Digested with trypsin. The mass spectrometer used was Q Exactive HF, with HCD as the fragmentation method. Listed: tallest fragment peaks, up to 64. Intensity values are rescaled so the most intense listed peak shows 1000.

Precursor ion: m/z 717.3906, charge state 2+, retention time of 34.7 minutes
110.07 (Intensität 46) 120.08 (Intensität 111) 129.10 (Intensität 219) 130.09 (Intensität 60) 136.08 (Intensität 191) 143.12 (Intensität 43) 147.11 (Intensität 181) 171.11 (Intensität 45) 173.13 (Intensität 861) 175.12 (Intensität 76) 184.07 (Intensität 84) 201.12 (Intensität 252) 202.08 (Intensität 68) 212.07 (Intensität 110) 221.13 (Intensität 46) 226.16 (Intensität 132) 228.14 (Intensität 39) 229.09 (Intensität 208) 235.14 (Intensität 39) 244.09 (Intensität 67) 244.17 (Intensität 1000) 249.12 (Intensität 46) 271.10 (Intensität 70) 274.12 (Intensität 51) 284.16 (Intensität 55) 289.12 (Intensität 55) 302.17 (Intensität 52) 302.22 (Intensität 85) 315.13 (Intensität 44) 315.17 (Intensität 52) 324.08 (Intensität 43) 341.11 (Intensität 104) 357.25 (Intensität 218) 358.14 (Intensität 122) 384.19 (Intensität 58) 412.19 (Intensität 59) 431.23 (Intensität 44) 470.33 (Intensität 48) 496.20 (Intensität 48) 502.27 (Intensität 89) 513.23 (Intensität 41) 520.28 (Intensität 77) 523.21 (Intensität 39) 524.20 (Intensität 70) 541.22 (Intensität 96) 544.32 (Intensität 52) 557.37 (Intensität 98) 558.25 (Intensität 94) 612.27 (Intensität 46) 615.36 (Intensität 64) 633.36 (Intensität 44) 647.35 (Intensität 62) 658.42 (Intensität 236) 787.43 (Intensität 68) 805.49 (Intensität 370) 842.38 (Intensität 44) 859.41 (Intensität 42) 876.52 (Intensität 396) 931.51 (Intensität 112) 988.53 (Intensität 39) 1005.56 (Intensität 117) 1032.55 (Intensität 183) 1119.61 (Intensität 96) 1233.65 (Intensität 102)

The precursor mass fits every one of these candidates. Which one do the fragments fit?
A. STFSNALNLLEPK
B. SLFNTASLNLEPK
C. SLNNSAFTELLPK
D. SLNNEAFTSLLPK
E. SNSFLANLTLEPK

Best fit: D
Totals of matched b and y ions: 2 for A, 4 for B, 9 for C, 14 for D and 4 for E.

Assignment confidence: 99%
Fragment matches:
147.11,y1
244.17,y2
357.25,y3
470.33,y4
557.37,y5
658.42,y6
805.49,y7
876.52,y8
1005.56,y9
1119.61,y10
1233.65,y11
201.12,b2
315.17,b3
558.25,b5
129.10,y1-H2O
130.09,y1-NH3
226.16,y2-H2O
988.53,y9-NH3
412.19,b4-NH3
541.22,b5-NH3
612.27,b6-NH3
173.13,a2
221.13,internal FT-CO
228.14,internal LN
229.09,internal NN
244.09,internal NE
249.12,internal FT
284.16,internal TSL-H2O
302.17,internal TSL
315.13,internal NEA
358.14,internal NNE
120.08,immonium F